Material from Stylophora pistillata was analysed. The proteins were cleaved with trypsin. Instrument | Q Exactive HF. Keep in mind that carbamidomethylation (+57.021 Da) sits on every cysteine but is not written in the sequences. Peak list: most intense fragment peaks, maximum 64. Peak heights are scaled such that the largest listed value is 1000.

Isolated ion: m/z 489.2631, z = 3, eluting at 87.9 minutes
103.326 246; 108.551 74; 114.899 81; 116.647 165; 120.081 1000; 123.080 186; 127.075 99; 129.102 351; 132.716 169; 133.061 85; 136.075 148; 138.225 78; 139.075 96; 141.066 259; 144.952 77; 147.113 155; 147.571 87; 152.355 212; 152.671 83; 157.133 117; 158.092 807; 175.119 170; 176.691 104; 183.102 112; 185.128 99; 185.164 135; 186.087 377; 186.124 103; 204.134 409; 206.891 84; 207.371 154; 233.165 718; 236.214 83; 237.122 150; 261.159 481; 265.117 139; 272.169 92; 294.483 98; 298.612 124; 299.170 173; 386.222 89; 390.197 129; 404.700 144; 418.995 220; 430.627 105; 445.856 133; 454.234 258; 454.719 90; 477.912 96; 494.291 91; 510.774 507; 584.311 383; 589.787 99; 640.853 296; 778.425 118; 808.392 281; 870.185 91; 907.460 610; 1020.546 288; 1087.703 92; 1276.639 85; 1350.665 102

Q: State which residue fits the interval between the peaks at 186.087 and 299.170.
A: Observed difference: 113.083. Matching residue: leucine or isoleucine (L/I). Residue mass: 113.084.

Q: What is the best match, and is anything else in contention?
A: NALFIVFRDGQ[+0.9840]GK
Match confidence: almost certain

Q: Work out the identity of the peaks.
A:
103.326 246 ?; 108.551 74 ?; 114.899 81 ?; 116.647 165 ?; 120.081 1000 F immonium; 123.080 186 ?; 127.075 99 ?; 129.102 351 y1-H2O; 132.716 169 ?; 133.061 85 ?; 136.075 148 ?; 138.225 78 ?; 139.075 96 ?; 141.066 259 ?; 144.952 77 ?; 147.113 155 y1; 147.571 87 ?; 152.355 212 ?; 152.671 83 ?; 157.133 117 AL-CO internal; 158.092 807 a2; 175.119 170 ?; 176.691 104 ?; 183.102 112 ?; 185.128 99 AL internal; 185.164 135 ?; 186.087 377 b2; 186.124 103 y2-H2O; 204.134 409 y2; 206.891 84 ?; 207.371 154 ?; 233.165 718 LF-CO internal; 236.214 83 ?; 237.122 150 ?; 261.159 481 LF internal; 265.117 139 ?; 272.169 92 ?; 294.483 98 ?; 298.612 124 ?; 299.170 173 b3; 386.222 89 ?; 390.197 129 y4; 404.700 144 y7^2+; 418.995 220 ?; 430.627 105 ?; 445.856 133 ?; 454.234 258 y8^2+; 454.719 90 ?; 477.912 96 ?; 494.291 91 ?; 510.774 507 y9^2+; 584.311 383 y10^2+; 589.787 99 ?; 640.853 296 y11^2+; 778.425 118 ?; 808.392 281 y7; 870.185 91 ?; 907.460 610 y8; 1020.546 288 y9; 1087.703 92 ?; 1276.639 85 ?; 1350.665 102 ?

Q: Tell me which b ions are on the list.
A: b2 and b3.